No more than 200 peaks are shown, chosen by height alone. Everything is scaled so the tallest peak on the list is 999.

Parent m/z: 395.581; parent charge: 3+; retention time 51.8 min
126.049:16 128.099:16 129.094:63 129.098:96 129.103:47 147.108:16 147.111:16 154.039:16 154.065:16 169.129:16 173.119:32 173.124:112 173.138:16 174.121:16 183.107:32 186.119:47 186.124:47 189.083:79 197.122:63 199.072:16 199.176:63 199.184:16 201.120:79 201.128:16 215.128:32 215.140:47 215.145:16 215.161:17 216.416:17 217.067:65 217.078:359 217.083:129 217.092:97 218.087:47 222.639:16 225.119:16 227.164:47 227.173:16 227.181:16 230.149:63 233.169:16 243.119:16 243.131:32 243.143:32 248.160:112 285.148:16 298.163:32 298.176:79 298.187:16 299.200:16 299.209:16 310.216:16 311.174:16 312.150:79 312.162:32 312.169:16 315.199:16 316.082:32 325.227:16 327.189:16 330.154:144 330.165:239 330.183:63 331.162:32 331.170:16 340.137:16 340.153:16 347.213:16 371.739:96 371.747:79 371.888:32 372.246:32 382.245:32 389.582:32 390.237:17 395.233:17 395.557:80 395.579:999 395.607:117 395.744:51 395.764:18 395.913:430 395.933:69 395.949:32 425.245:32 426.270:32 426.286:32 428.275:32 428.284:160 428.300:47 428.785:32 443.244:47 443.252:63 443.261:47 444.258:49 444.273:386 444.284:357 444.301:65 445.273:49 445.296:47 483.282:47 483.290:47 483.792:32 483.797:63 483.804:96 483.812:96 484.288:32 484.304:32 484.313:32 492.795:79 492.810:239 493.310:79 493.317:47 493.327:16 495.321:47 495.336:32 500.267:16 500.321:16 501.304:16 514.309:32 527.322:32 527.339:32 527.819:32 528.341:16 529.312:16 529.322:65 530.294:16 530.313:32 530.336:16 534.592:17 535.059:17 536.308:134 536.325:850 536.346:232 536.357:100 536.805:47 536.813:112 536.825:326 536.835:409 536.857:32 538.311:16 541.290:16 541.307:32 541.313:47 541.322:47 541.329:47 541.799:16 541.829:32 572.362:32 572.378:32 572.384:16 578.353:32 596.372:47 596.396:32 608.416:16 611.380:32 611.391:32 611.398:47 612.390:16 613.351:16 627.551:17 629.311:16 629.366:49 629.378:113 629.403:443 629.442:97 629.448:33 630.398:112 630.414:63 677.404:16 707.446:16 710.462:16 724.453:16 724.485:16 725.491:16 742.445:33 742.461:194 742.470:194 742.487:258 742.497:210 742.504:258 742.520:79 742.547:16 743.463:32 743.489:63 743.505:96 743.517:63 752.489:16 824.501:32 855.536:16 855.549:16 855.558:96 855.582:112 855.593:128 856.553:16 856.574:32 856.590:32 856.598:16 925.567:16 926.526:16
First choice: LSELLGKPVTK
Posterior probability: 99%
Bonds covered: 9 of 10
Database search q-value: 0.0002
Ion assignments: y1-H2O at 129.103; y1 at 147.111; b2 at 201.120; y2-H2O at 230.149; y2 at 248.160; internal PVT at 298.176; internal LGK at 299.209; b3-H2O at 312.150; y6 2+ at 315.199; internal KPV at 325.227; b3 at 330.165; b3 isotope at 331.170; y7 2+ at 371.747; y7 2+ isotope at 372.246; internal GKPV at 382.245; parent-H2O 3+ at 389.582; parent 3+ at 395.579; b4-H2O at 425.245; y4-H2O at 426.270; y8 2+ at 428.284; y8 2+ isotope at 428.785; b4 at 443.252; y4 at 444.284; y9-H2O 2+ at 483.804; y9-H2O 2+ isotope at 484.304; y9 2+ at 492.810; y9 2+ isotope at 493.310; y10-H2O 2+ at 527.322; y10-NH3 2+ at 527.819; y10 2+ at 536.325; y5 at 572.378; y6-H2O at 611.391; y6-H2O isotope at 612.390; b6 at 613.351; y6 at 629.403; y7-H2O at 724.485; y7 at 742.487; y8 at 855.558

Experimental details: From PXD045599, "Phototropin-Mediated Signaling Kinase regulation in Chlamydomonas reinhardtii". organism=Chlamydomonas reinhardtii. The protease used was trypsin. Source instrument: TripleTOF 5600.